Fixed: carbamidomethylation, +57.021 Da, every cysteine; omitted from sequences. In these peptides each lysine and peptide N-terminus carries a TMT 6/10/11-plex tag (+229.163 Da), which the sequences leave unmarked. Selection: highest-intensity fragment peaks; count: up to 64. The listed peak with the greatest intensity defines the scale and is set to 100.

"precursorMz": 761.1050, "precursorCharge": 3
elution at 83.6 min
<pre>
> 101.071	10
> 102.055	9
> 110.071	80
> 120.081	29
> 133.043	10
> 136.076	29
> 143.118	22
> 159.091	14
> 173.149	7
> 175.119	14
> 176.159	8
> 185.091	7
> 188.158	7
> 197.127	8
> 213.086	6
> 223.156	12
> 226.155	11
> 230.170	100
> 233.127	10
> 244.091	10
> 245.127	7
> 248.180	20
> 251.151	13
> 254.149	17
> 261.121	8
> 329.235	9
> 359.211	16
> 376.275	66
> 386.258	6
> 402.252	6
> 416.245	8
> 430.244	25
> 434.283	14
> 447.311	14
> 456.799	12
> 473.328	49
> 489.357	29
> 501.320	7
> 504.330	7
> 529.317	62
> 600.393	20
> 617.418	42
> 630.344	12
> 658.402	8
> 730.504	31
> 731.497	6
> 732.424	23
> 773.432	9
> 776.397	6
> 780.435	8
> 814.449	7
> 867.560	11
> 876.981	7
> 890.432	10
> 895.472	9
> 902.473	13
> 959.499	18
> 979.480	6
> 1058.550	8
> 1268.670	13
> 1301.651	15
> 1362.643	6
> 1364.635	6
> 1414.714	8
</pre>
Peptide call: EAVPFEGVQDLHIQIK
Confidence: 0.99
Mods: only the fixed ones; Molecular formula: C99[13C]8H171N23[15N]2O29; Theoretical neutral mass: 2280.2884 Da; Precursor mass error: +2.1 ppm; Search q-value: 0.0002; Measured neutral mass: 2280.293 Da
Fragment ions: immonium Q = 101.071, immonium E = 102.055, immonium H = 110.071, immonium F = 120.081, int. VP = 197.127, int. LH-CO = 223.156, tag ion = 230.170, int. QD = 244.091, int. PF = 245.127, int. LH = 251.151, b1 = 359.211, y1 = 376.275, a2 = 402.252, b2 = 430.244, y5(2+) = 434.283, y2 = 489.357, a3 = 501.320, b3 = 529.317, y3-NH3 = 600.393, y3 = 617.418, y4 = 730.504, b5 = 773.432, b12(2+) = 776.397, y5 = 867.560, y13(2+) = 876.981, b6 = 902.473, b7 = 959.499, b10 = 1301.651, b11 = 1414.714

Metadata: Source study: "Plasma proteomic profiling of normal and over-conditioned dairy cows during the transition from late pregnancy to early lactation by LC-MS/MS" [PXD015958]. The sample was obtained from Bos taurus. Conditions of this sample: strain: Holstein; material: blood plasma. The digest was prepared with trypsin. Instrument for these spectra: Q Exactive Plus.